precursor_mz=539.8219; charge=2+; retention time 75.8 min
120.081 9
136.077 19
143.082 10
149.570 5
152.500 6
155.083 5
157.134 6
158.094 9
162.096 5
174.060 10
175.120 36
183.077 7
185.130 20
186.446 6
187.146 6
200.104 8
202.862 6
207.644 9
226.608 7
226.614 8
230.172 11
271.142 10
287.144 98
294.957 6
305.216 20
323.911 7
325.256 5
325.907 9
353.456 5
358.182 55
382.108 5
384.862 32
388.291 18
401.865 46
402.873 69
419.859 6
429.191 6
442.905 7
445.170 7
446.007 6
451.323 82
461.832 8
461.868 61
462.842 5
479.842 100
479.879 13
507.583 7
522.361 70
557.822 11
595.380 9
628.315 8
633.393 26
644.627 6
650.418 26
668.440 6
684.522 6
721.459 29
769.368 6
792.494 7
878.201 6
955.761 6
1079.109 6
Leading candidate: [Acetyl]-MIAAQAK[TMTpro]
ID confidence: secure
Alternative assignments: none
Monoisotopic mass: 1077.6177 Da
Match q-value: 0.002
Precursor neutral mass: 1077.629 Da
Residues whose order the peaks leave open: none
Explained peaks: 174.060 [b1], 271.142 [internal AAQ], 287.144 [b2], 305.216 [intact tag], 358.182 [b3], 451.323 [y1], 522.361 [y2], 628.315 [b6], 633.393 [y3-NH3], 650.418 [y3], 721.459 [y4], 792.494 [y5]

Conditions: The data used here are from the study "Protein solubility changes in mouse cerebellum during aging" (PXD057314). The biological material was derived from Mus musculus. Experimental condition: run type: fraction series; material: cerebellum; fraction: 64. The digestion used trypsin. Instrument used: Orbitrap Exploris 480. Fragmentation used: HCD.